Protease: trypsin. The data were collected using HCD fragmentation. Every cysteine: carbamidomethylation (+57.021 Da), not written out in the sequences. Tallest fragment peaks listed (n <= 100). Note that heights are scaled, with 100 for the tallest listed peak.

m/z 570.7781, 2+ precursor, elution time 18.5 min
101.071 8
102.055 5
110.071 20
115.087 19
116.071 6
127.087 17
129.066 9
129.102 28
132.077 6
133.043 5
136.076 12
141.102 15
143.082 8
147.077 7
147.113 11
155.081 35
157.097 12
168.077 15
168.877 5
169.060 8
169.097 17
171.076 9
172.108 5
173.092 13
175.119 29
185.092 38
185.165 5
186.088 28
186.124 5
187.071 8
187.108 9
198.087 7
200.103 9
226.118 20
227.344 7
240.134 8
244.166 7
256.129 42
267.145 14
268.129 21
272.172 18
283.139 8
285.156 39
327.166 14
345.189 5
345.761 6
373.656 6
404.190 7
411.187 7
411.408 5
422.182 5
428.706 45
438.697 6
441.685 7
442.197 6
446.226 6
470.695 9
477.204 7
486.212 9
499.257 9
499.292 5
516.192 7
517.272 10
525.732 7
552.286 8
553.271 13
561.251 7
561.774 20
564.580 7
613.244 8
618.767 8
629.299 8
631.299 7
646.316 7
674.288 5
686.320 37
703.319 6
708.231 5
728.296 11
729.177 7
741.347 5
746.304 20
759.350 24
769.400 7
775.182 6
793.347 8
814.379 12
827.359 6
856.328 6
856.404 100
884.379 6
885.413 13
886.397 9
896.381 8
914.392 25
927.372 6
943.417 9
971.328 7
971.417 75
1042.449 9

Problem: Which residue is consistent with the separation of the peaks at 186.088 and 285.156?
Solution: The gap equals 99.068 and corresponds to valine (V), which has a residue mass of 99.068.

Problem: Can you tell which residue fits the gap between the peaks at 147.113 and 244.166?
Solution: A residue mass of 97.053, that of proline (P), matches the observed gap of 97.053.

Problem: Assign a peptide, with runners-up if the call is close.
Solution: QGVPPTDDSPK
Match confidence: near certain, 99%
Not ruled out: nothing close

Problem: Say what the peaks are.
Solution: 147.113: y1 +K, 244.166: y2 +P, 446.226: y4 +DS, 561.251: y5 +D, 759.350: y7 +PT, 856.404: y8 +P, 428.706: y8^2, 186.088: b2 +QG, 285.156: b3 +V, 129.102: y1-H2O, 741.347: y7-H2O, 168.077: b2-H2O, 169.060: b2-NH3, 267.145: b3-H2O, 268.129: b3-NH3, 101.071: a1, 561.774: prec-H2O^2, 411.187: internal PPTD, 516.192: internal PTDDS, 613.244: internal PPTDDS

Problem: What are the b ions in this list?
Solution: b2 and b3.

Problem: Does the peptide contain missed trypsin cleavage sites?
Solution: Missed sites: 0.